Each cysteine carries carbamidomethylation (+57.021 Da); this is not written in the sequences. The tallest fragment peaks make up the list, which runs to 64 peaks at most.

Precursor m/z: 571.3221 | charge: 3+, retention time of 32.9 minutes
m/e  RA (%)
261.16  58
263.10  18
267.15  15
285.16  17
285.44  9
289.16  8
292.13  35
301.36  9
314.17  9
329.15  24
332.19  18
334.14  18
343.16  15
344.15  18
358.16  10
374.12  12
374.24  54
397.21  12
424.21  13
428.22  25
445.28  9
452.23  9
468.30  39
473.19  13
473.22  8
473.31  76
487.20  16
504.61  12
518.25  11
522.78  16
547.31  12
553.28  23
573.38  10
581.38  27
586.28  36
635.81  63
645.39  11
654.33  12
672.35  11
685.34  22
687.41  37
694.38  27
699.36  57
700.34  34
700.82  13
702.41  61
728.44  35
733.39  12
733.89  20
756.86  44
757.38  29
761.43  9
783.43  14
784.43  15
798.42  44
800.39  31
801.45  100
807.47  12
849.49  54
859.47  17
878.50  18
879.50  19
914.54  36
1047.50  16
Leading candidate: VLIEDEVLNDVVINK (confidence 99%)
Backbone bonds with an ion: 7 of 14 | Protein: NAD kinase (nadK, Q1D1G0) | Position in protein: 154-168 | Species: Myxococcus xanthus
Fragment annotation:
y(2)	261.16
int(DVV)	314.17
int(NDV)	329.15
int(LND)	343.16
int(DEV)	344.15
int(IED)	358.16
int(EDE)	374.12
y(3)	374.24
int(NDVV)	428.22
int(EDEV)	473.19
y(4)	473.31
int(IEDE)	487.20
y(12)-NH3²⁺	685.34
y(6)	687.41
b(6)	699.36
y(7)-H2O	783.43
y(7)-NH3	784.43
b(7)	798.42
y(7)	801.45
y(8)	914.54

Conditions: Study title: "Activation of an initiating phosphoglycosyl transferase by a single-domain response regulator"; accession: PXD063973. This one is from Myxococcus xanthus DK 1622. Experimental condition: strain: DK1622 background; material: cells. The proteins were cleaved with trypsin. Data were collected with HCD fragmentation on Orbitrap Exploris 480.